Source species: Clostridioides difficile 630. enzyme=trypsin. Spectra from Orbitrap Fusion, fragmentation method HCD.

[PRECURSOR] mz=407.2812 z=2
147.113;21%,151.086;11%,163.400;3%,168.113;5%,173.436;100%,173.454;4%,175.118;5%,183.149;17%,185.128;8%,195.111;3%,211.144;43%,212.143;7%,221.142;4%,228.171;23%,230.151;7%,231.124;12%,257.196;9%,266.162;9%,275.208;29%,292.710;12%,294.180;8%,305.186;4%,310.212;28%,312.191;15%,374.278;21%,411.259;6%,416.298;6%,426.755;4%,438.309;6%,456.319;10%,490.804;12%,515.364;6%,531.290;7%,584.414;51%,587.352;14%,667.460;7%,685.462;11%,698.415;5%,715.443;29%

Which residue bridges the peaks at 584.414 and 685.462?
The match is threonine (T): gap 101.048, residue mass 101.048.

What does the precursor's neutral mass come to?
Mass (neutral) 812.548 Da, computed as (m/z − 1.00728) × 2.

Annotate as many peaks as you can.
147.113 (y1+) | 275.208 (y2+) | 374.278 (y3+) | 584.414 (y5+) | 292.710 (y5++) | 685.462 (y6+) | 230.151 (b2+) | 257.196 (y2-H2O+) | 212.143 (b2-H2O+) | 294.180 (int. TPL-H2O) | 310.212 (int. PLV) | 312.191 (int. TPL) | 411.259 (int. TPLV) | 438.309 (int. PLVK)

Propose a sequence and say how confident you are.
#1 KTPLVKK (95%)

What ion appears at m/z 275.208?
At m/z 275.208 the ion is y2+, which denotes the last 2 residues (KK), charge 1+.

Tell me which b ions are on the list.
b2.

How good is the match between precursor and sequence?
The theoretical value, m/z 407.2815, yields a relative error of -0.6 ppm.

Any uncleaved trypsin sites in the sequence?
Yes, 2: after K1 and K6.